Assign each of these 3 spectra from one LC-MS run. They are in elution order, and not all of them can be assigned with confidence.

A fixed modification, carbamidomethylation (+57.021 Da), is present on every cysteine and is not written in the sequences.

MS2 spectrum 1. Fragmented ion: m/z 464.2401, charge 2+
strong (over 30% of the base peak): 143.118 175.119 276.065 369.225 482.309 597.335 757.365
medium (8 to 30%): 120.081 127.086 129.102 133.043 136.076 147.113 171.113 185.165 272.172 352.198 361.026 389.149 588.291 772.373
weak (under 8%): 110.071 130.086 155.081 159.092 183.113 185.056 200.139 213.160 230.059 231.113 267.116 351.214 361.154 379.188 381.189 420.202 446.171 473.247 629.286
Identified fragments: -
Call: none found

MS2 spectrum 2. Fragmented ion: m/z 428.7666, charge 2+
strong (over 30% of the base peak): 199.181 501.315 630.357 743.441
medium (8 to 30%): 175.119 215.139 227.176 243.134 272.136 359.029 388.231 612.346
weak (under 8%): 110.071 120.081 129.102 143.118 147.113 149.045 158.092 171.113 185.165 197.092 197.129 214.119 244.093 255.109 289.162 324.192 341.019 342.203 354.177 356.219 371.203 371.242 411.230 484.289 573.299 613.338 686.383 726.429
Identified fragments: -
Call: unidentified

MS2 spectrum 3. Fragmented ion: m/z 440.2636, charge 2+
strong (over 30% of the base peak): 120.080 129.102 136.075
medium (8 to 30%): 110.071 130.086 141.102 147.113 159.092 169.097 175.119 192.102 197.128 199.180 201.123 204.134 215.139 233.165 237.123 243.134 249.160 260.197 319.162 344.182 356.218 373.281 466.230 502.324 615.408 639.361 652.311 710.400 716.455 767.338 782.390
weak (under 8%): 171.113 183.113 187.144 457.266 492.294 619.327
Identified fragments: -
Call: no reliable match

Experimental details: Sample from Homo sapiens. Sample details: strain: HEK293T; material: cells; genotype: control vector; treatment: control (empty vector); extract: anti-Flag immunoprecipitation. Peptides were produced with trypsin as the protease. Instrument used: Orbitrap Fusion Lumos. Fragmentation used: HCD.